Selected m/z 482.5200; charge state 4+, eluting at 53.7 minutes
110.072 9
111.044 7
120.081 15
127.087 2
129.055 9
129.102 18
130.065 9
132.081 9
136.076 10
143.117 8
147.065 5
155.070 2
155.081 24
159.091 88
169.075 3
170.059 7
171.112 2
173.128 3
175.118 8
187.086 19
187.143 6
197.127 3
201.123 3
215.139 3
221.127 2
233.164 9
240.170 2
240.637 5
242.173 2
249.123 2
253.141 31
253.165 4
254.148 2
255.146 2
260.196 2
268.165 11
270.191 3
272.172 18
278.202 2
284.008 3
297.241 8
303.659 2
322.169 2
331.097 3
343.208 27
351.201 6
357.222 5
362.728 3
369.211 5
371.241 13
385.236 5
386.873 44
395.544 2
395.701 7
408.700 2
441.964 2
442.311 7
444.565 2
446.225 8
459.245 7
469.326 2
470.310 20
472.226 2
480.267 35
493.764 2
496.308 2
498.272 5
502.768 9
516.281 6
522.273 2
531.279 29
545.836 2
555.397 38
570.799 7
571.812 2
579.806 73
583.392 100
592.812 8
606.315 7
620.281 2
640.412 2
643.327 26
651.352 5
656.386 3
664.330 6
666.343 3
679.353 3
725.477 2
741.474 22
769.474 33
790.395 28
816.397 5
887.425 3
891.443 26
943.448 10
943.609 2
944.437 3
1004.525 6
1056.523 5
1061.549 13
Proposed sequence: LRSLLWPGLTFYHAPR
Match confidence: high, 90%
Modified residues: none
Elemental formula: C93H139N25O20
Calculated mass: 1926.0628 Da
Precursor mass error: -6.2 ppm
Explained intensity: 75%
Source protein: Radial spoke head protein 9 homolog (RSPH9, Q9H1X1)
Position in protein: 239-254
Organism: Homo sapiens
Explained peaks: [(110.07, "imm H"), (120.08, "imm F"), (127.09, "b2-NH3++"), (136.08, "imm Y"), (143.12, "int GL-CO"), (155.08, "int PG"), (159.09, "imm W"), (171.11, "int GL"), (173.13, "int SL-CO"), (175.12, "y1"), (187.14, "int LT-CO"), (197.13, "int LT-H2O"), (201.12, "int SL"), (215.14, "int LT"), (221.13, "int TF-CO"), (240.64, "y4++"), (249.12, "int TF"), (253.17, "b2-NH3"), (255.15, "y2-NH3"), (268.17, "int PGL"), (270.19, "b2"), (272.17, "y2"), (322.17, "y5++"), (343.21, "y3"), (357.22, "b3"), (369.21, "int PGLT"), (385.24, "b6++"), (386.87, "y10+++"), (395.70, "y6++"), (442.31, "a4"), (446.23, "y7++"), (470.31, "b4"), (480.27, "y4"), (493.76, "y8-H2O++"), (502.77, "y8++"), (516.28, "int PGLTF"), (522.27, "y9-H2O++"), (531.28, "y9++"), (555.40, "a5"), (570.80, "y10-H2O++"), (579.81, "y10++"), (583.39, "b5"), (643.33, "y5"), (664.33, "y11-NH3++"), (741.47, "a6"), (769.47, "b6"), (790.40, "y6"), (891.44, "y7"), (1004.53, "y8"), (1061.55, "y9")]

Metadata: Sample source (organism): Homo sapiens. Fragmentation: HCD.